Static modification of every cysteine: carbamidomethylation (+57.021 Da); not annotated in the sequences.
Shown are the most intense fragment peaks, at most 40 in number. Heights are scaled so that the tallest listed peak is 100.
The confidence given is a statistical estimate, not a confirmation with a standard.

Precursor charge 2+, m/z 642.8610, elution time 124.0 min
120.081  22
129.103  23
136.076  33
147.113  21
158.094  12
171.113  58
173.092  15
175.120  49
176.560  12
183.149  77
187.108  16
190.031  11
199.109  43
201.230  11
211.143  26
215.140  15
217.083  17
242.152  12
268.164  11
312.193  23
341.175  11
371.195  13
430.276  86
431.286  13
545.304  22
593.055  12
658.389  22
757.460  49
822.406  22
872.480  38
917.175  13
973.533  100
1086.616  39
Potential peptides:
  TPITDVLDVGVR	99%
Mods: none | Calculated mass: 1283.7085 Da | Precursor mass error: -0.8 ppm | Explained intensity: 73% | Bond coverage: 8 of 11 | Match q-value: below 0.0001 | Protein match: Flagellum-specific ATP synthase (fliI, B4EYL8) | Location: 152-163 | Protein's organism: Proteus mirabilis | Order not shown by the fragments: T1-P2, V9-V11
Fragment annotation: 158.094 -> y1-NH3, 171.113 -> a2, 175.120 -> y1, 183.149 -> internal PI-CO, 199.109 -> b2, 211.143 -> internal PI, 215.140 -> internal IT, 217.083 -> internal TD, 312.193 -> b3, 371.195 -> internal DVGV, 430.276 -> y4, 545.304 -> y5, 658.389 -> y6, 757.460 -> y7, 872.480 -> y8, 973.533 -> y9, 1086.616 -> y10

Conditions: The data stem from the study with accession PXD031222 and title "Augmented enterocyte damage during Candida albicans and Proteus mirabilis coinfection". The study's record names Candida albicans and Proteus mirabilis HI4320. Sample conditions: strain: HI4320; medium: KBM cell culture medium; treatment: none (unconditioned medium); time: 5 h. The digesting enzyme was trypsin. Note that the instrument was Q Exactive HF.